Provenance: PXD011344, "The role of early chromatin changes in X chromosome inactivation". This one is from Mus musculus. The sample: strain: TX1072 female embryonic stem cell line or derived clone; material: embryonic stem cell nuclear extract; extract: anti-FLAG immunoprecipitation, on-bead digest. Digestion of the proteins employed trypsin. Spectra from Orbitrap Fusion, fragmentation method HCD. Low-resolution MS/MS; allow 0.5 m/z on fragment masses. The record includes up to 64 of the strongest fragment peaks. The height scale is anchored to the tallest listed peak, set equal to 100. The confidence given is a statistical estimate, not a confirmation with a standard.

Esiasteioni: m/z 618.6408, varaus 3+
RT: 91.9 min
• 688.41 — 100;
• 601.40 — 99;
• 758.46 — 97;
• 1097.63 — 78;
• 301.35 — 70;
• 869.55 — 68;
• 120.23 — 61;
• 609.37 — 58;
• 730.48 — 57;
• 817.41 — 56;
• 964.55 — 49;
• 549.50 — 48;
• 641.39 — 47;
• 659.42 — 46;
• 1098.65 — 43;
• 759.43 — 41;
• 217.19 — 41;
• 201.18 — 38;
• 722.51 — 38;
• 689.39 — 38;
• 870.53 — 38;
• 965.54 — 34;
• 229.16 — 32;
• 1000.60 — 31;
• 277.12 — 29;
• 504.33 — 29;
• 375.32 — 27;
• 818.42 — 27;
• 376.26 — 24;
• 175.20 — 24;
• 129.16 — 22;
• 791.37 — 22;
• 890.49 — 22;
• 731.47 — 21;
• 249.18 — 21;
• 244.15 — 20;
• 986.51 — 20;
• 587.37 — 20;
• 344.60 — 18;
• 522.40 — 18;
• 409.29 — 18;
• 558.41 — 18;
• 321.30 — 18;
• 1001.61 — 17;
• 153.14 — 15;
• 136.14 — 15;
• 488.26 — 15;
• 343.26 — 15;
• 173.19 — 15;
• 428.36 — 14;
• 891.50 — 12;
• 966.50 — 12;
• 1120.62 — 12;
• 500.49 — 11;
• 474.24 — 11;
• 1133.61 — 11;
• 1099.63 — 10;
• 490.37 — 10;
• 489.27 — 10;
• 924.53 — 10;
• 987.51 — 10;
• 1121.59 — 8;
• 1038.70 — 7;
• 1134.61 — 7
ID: MIDQVFGVFESPELSR
Probability correct: 0.99
Mods: none
Chemical formula: C83H128N20O26S
Precursor mass error: -1.3 ppm
Backbone bonds with an ion: 11 of 15
Protein match: Centrosomal protein of 170 kDa protein B (Cep170b, Q80U49)
Stretches of unproven order: M1-Q4, L14-S15
Assignments:
• 688.41 — 100 [y6];
• 601.40 — 99 [y5];
• 758.46 — 97 [none];
• 1097.63 — 78 [none];
• 301.35 — 70 [y5^2];
• 869.55 — 68 [none];
• 120.23 — 61 [F immonium];
• 609.37 — 58 [none];
• 730.48 — 57 [none];
• 817.41 — 56 [y7];
• 964.55 — 49 [y8];
• 549.50 — 48 [none];
• 641.39 — 47 [none];
• 659.42 — 46 [none];
• 1098.65 — 43 [none];
• 759.43 — 41 [none];
• 217.19 — 41 [a2];
• 201.18 — 38 [none];
• 722.51 — 38 [none];
• 689.39 — 38 [y6 isotope];
• 870.53 — 38 [none];
• 965.54 — 34 [y8 isotope];
• 229.16 — 32 [none];
• 1000.60 — 31 [none];
• 277.12 — 29 [none];
• 504.33 — 29 [y4];
• 375.32 — 27 [y3];
• 818.42 — 27 [y7 isotope];
• 376.26 — 24 [none];
• 175.20 — 24 [y1];
• 129.16 — 22 [none];
• 791.37 — 22 [b7];
• 890.49 — 22 [b8];
• 731.47 — 21 [none];
• 249.18 — 21 [none];
• 244.15 — 20 [y2-H2O];
• 986.51 — 20 [none];
• 587.37 — 20 [b5];
• 344.60 — 18 [none];
• 522.40 — 18 [none];
• 409.29 — 18 [y7^2];
• 558.41 — 18 [none];
• 321.30 — 18 [none];
• 1001.61 — 17 [none];
• 153.14 — 15 [none];
• 136.14 — 15 [none];
• 488.26 — 15 [b4];
• 343.26 — 15 [none];
• 173.19 — 15 [none];
• 428.36 — 14 [none];
• 891.50 — 12 [b8 isotope];
• 966.50 — 12 [none];
• 1120.62 — 12 [y10];
• 500.49 — 11 [none];
• 474.24 — 11 [none];
• 1133.61 — 11 [none];
• 1099.63 — 10 [none];
• 490.37 — 10 [none];
• 489.27 — 10 [none];
• 924.53 — 10 [none];
• 987.51 — 10 [none];
• 1121.59 — 8 [y10 isotope];
• 1038.70 — 7 [none];
• 1134.61 — 7 [none]